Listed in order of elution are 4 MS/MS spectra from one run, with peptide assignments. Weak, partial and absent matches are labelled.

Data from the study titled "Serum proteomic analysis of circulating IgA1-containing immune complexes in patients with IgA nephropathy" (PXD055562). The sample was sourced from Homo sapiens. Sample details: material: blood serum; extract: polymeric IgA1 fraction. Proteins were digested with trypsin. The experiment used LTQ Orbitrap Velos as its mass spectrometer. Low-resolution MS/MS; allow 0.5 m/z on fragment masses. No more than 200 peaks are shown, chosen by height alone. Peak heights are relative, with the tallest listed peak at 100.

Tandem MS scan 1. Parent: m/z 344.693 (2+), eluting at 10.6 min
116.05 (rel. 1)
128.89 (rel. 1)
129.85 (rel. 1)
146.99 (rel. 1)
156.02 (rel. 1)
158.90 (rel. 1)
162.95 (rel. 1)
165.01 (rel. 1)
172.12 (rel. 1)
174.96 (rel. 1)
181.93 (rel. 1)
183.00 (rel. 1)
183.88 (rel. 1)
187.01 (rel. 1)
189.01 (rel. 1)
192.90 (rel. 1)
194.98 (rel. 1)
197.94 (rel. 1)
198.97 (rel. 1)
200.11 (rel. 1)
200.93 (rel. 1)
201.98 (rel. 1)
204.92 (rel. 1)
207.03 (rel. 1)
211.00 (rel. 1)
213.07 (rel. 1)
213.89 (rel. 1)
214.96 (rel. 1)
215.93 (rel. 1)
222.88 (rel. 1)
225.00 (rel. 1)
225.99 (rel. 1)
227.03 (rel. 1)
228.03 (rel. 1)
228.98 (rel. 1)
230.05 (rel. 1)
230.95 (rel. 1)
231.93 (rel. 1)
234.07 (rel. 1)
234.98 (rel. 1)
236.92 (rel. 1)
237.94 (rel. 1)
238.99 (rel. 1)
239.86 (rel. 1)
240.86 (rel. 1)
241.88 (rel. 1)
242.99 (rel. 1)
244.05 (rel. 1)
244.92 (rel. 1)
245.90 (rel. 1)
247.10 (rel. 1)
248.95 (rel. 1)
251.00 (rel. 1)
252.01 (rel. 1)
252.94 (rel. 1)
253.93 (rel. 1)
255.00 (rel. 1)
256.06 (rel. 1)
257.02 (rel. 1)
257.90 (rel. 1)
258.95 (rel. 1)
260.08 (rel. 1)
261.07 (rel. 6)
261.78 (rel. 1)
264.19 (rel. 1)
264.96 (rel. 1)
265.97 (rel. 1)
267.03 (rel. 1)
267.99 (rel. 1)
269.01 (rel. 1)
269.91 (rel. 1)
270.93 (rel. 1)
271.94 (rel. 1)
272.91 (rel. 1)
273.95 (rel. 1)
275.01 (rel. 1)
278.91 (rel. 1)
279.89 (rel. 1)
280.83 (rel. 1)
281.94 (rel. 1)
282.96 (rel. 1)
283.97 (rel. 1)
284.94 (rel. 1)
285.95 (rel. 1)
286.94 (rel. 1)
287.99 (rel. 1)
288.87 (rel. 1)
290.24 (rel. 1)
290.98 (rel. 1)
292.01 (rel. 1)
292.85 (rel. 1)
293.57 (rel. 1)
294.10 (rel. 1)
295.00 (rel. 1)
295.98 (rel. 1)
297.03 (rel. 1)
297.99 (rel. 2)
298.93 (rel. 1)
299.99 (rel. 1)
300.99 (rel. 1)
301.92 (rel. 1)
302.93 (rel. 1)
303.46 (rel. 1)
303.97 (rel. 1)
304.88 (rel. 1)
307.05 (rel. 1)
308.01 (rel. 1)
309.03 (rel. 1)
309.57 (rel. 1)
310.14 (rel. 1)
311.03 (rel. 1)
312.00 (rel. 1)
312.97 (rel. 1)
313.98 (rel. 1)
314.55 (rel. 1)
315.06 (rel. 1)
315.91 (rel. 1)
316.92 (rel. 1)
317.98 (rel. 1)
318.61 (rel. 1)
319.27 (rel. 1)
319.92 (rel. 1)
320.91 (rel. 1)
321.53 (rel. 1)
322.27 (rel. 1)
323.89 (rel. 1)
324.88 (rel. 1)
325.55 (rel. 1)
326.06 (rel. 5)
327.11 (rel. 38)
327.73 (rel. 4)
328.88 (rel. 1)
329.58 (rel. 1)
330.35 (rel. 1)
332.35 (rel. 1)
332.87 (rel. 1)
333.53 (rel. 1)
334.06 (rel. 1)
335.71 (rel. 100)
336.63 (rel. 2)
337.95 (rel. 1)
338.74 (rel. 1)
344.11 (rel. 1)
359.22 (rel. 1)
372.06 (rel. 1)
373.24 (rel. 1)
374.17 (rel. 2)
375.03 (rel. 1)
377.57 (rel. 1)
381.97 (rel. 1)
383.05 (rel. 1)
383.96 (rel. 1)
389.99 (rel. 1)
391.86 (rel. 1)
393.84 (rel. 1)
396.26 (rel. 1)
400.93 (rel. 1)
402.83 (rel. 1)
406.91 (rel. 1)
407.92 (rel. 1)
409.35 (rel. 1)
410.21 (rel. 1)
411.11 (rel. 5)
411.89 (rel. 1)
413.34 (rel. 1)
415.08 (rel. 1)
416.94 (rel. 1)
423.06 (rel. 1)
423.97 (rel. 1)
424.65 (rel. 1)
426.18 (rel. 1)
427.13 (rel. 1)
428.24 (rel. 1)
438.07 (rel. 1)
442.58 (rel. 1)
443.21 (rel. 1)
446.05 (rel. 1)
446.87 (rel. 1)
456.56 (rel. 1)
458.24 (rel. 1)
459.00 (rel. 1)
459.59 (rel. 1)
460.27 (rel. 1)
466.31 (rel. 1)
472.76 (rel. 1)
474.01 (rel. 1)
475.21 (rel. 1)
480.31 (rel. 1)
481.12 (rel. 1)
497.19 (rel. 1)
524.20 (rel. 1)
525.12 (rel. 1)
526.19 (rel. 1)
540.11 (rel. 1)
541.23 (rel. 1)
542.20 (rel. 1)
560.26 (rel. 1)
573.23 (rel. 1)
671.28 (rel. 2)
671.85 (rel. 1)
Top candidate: DRVGGGK
ID confidence: weak
Lower-ranked matches: none close
Assignments: [(335.71, "p-18(2+)"), (261.07, "y3"), (411.11, "b4-17")]

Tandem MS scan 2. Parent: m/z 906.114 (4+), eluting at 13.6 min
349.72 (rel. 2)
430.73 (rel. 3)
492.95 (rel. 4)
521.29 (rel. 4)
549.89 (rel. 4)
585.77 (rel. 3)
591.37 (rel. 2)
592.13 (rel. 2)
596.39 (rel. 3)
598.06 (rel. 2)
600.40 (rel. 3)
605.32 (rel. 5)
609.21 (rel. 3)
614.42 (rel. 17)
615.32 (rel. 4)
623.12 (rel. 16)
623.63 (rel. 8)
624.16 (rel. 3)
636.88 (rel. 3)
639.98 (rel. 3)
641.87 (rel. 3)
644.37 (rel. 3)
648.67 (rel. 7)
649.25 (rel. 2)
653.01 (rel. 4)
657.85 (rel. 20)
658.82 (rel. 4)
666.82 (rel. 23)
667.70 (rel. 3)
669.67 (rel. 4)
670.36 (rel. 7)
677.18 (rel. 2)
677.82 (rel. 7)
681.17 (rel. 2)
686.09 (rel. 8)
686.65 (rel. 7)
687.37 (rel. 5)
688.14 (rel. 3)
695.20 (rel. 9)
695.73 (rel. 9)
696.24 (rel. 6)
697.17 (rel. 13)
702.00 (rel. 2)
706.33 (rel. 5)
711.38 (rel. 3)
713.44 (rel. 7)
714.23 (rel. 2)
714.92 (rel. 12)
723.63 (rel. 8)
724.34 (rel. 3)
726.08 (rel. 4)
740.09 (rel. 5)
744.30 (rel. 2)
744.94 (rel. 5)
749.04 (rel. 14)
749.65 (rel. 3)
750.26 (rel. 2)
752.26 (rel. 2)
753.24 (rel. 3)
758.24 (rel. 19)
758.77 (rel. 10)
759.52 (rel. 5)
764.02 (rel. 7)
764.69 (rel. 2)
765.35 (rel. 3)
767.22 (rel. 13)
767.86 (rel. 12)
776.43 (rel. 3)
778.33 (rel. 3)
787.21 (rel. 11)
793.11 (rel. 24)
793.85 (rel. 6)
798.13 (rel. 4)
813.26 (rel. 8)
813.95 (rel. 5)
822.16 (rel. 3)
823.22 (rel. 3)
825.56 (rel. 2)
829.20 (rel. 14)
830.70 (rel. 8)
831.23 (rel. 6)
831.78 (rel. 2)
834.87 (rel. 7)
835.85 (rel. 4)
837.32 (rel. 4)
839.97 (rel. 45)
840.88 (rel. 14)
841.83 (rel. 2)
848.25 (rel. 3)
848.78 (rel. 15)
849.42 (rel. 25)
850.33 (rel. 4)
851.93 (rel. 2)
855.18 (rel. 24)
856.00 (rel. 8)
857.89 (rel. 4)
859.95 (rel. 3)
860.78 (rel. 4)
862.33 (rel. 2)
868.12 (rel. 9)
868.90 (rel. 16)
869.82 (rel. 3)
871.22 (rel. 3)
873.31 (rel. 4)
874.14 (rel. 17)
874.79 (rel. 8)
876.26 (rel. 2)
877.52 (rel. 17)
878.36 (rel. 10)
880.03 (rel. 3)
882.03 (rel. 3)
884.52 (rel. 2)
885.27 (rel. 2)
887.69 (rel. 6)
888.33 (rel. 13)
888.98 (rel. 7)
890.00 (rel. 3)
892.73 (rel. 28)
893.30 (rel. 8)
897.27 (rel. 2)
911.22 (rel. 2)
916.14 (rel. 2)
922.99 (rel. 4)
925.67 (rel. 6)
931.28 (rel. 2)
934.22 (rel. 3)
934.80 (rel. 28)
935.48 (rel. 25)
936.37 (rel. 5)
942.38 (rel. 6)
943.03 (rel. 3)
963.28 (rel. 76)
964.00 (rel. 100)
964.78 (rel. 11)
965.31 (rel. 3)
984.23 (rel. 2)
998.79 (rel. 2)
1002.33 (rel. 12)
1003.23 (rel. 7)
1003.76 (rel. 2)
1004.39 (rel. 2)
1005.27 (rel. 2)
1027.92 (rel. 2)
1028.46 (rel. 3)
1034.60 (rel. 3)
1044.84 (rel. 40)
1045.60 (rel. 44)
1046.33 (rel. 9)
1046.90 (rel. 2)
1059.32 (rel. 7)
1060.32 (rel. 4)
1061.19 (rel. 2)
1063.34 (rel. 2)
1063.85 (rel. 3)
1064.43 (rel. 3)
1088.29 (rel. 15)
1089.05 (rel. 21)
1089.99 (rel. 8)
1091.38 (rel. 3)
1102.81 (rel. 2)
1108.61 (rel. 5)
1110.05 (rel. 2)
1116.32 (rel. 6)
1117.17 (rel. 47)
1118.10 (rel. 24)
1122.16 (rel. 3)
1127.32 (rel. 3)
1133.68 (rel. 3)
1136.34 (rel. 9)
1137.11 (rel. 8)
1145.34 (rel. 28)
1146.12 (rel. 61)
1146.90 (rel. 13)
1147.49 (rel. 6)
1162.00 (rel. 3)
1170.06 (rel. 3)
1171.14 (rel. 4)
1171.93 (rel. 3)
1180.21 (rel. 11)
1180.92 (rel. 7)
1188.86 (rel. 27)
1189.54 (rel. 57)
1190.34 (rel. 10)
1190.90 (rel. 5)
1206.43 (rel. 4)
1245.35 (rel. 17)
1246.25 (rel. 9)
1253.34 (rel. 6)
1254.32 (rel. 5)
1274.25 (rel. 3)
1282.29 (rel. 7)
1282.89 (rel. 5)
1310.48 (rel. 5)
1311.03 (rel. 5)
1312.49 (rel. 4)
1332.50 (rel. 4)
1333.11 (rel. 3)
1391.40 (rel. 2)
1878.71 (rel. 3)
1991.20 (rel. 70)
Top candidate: GGSGGSHGGGSGFGGESGGSYGGGEEASGSGGGYGGGSGKSSHS
ID confidence: strong
Lower-ranked matches: none close
Modified residues: none | Calculated monoisotopic mass: 3620.4293 Da
Assignments: [(963.28, "y23(2+)"), (1117.17, "y26(2+)"), (839.97, "b21-18(2+)"), (1044.84, "y24(2+)"), (934.80, "y22(2+) or b24(2+)"), (1145.34, "y27(2+)"), (1188.86, "y28(2+) or y43(3+)"), (855.18, "b12 or y30(3+)"), (793.11, "y28(3+)"), (666.82, "b17(2+)"), (877.52, "b22(2+)"), (1245.35, "b16"), (874.14, "y31(3+)"), (623.12, "b16(2+)"), (848.78, "b21(2+)"), (749.04, "y18(2+)"), (767.22, "b20(2+)"), (697.17, "y24(3+)"), (1002.33, "b13"), (1180.21, "y28-18(2+)"), (1246.25, "b16 iso1"), (695.73, "b18(2+)"), (813.26, "y19(2+)"), (1003.23, "b13 iso1"), (1332.50, "b17"), (711.38, "b10")]

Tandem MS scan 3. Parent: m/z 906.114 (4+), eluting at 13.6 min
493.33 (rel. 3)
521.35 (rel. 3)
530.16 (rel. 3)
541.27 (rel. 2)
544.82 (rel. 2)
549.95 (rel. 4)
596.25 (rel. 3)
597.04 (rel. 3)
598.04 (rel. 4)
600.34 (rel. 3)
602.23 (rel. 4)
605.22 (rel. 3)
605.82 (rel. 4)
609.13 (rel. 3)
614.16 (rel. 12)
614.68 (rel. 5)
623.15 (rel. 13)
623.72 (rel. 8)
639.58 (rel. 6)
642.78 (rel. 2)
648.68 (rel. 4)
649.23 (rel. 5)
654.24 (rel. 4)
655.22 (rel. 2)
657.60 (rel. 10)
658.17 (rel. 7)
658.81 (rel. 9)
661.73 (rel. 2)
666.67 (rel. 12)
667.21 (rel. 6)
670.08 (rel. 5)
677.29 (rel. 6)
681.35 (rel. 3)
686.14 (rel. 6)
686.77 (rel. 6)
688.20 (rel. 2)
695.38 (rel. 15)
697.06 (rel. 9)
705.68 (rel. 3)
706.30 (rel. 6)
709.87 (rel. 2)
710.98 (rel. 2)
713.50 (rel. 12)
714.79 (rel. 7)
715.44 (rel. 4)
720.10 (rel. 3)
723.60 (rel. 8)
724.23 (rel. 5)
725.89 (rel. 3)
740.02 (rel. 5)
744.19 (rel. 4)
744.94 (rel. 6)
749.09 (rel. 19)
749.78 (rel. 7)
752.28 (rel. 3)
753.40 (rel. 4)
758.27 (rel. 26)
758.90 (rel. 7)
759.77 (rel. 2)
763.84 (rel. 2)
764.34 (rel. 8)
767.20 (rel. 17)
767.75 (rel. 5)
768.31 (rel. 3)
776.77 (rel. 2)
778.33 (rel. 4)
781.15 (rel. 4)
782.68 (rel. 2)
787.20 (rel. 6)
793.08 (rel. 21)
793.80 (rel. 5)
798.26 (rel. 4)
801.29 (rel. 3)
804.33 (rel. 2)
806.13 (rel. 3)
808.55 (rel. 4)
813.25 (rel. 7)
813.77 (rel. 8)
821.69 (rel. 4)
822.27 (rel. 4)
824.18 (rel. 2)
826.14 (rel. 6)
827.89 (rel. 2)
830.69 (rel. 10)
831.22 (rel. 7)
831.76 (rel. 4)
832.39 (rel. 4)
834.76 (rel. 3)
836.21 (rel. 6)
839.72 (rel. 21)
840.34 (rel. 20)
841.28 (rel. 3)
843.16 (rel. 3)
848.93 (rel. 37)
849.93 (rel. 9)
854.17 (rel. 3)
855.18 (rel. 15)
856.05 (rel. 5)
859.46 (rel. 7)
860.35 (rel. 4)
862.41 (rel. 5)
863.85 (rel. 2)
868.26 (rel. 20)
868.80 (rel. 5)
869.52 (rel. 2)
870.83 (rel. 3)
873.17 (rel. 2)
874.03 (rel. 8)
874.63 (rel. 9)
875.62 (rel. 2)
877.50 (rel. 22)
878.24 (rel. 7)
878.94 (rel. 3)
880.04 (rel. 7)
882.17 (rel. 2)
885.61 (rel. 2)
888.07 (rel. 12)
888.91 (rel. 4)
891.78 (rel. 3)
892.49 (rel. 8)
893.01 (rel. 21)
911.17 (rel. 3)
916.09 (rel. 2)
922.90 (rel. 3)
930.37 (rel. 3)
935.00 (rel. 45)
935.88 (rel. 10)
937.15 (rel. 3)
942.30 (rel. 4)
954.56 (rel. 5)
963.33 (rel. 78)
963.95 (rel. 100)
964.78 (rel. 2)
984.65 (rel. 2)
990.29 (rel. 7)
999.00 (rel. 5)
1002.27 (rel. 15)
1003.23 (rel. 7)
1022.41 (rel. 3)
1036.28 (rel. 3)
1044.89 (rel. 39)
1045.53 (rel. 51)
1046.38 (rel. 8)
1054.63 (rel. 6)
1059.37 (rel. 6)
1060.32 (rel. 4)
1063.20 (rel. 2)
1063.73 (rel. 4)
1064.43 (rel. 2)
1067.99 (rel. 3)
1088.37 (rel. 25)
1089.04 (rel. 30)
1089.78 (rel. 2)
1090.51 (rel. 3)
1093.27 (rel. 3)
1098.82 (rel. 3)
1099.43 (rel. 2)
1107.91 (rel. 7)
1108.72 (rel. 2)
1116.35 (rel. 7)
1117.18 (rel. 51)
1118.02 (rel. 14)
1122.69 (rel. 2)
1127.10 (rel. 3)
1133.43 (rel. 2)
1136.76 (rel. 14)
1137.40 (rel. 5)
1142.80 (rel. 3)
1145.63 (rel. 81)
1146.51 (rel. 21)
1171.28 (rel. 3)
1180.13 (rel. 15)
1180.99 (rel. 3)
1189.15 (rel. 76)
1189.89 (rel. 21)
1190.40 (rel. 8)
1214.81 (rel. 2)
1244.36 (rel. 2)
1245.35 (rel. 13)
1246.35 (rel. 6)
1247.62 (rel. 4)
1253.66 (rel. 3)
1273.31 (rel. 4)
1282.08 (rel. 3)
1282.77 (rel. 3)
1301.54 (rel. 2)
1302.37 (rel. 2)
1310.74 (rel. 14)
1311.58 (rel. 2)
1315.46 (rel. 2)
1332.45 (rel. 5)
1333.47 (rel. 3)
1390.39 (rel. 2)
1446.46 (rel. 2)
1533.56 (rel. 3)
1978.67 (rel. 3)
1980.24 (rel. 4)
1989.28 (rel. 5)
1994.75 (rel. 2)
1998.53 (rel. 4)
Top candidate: GGSGGSHGGGSGFGGESGGSYGGGEEASGSGGGYGGGSGKSSHS
ID confidence: strong
Lower-ranked matches: none close
Modified residues: none | Calculated monoisotopic mass: 3620.4293 Da
Assignments: [(1145.63, "y27(2+)"), (963.33, "y23(2+)"), (1189.15, "y28(2+)"), (1117.18, "y26(2+)"), (935.00, "y22(2+)"), (1044.89, "y24(2+)"), (848.93, "b21(2+)"), (1088.37, "y25(2+) or a15"), (877.50, "b22(2+)"), (793.08, "y28(3+)"), (868.26, "b22-18(2+) or y31-18(3+)"), (749.09, "y18(2+)"), (767.20, "b20(2+)"), (1180.13, "y28-18(2+)"), (855.18, "b12 or y30(3+)"), (1002.27, "b13"), (695.38, "b18(2+)"), (1310.74, "y31(2+)"), (623.15, "b16(2+)"), (1245.35, "b16"), (713.50, "y17(2+)"), (666.67, "b17(2+)"), (697.06, "y24(3+)"), (874.03, "y31(3+)"), (1003.23, "b13 iso1"), (1116.35, "b15"), (1246.35, "b16 iso1"), (1059.37, "b14"), (1332.45, "b17"), (1137.40, "y13"), (798.26, "b11"), (654.24, "b9"), (1060.32, "b14 iso1"), (602.23, "y6"), (1533.56, "b20"), (1333.47, "b17 iso1"), (655.22, "b9 iso1")]

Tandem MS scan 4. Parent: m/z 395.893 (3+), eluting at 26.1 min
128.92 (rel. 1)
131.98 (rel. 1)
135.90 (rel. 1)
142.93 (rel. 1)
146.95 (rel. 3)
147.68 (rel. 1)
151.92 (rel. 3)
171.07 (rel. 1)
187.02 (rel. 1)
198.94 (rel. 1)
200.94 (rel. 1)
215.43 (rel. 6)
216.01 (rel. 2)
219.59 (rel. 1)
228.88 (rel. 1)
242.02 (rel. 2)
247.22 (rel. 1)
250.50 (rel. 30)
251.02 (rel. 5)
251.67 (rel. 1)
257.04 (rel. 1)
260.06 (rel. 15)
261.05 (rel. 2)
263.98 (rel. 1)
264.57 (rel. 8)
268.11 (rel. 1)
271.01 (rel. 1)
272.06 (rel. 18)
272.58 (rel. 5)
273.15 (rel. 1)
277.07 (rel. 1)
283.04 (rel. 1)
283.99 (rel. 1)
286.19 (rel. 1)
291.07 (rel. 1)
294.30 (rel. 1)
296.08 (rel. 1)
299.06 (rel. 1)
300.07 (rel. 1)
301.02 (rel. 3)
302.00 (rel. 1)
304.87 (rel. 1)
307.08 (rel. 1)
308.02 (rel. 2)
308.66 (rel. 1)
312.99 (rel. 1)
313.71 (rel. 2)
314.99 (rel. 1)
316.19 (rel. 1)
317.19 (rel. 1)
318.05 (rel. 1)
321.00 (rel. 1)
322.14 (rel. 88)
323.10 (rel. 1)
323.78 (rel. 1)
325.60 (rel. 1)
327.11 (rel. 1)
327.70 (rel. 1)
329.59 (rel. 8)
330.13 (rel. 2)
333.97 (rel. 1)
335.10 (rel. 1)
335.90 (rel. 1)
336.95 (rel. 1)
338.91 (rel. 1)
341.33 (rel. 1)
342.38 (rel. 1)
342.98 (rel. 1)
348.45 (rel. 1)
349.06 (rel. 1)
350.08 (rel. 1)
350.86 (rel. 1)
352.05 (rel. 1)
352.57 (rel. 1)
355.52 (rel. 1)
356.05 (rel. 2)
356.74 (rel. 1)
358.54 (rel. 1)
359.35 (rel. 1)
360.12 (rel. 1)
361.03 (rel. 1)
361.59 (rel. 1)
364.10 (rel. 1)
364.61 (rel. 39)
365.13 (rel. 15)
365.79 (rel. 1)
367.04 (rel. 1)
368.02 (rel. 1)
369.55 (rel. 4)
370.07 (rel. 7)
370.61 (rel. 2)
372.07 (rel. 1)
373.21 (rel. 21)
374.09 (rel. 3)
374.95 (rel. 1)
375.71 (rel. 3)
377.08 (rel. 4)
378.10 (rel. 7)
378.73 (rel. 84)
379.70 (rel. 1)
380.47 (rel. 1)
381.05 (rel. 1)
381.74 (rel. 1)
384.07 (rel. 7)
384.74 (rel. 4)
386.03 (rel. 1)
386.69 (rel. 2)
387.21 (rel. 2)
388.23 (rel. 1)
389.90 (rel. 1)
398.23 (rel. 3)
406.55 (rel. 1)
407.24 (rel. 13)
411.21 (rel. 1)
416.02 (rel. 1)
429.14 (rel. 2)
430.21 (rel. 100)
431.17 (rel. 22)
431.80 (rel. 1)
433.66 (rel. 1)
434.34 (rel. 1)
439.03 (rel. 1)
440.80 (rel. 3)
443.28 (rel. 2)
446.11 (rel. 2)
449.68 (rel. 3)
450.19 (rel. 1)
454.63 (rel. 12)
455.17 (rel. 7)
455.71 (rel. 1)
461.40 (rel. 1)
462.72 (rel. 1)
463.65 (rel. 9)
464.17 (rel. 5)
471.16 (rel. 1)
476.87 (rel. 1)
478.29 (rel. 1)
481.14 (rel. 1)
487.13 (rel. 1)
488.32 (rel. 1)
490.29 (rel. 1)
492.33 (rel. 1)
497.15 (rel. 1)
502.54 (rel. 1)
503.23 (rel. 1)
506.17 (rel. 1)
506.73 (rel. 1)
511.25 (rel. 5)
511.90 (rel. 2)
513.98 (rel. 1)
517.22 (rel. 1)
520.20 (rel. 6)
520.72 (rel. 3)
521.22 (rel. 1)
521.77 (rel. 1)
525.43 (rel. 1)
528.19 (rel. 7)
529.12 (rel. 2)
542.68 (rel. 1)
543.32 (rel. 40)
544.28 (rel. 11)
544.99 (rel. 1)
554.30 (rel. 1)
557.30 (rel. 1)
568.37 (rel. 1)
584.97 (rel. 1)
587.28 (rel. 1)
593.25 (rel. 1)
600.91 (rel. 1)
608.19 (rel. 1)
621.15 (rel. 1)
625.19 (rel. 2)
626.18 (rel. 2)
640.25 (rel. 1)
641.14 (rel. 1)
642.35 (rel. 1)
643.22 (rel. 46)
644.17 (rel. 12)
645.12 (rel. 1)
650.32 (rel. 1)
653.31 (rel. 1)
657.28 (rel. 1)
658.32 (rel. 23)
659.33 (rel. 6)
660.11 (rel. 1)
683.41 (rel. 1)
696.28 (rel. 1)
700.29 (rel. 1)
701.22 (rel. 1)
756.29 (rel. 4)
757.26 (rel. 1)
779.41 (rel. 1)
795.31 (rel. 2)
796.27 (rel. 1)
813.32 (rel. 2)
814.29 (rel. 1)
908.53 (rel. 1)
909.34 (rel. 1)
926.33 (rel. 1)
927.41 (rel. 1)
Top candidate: EENLRLQRK
ID confidence: strong
Lower-ranked matches: none close
Modified residues: none | Calculated monoisotopic mass: 1184.6626 Da
Assignments: [(322.14, "b5(2+)"), (373.21, "b3"), (272.06, "y6(3+)"), (407.24, "y6(2+)"), (378.10, "b6(2+)"), (272.58, "y4(2+)"), (464.17, "y7(2+)"), (146.95, "y1"), (374.09, "b3 iso1"), (356.05, "b3-17")]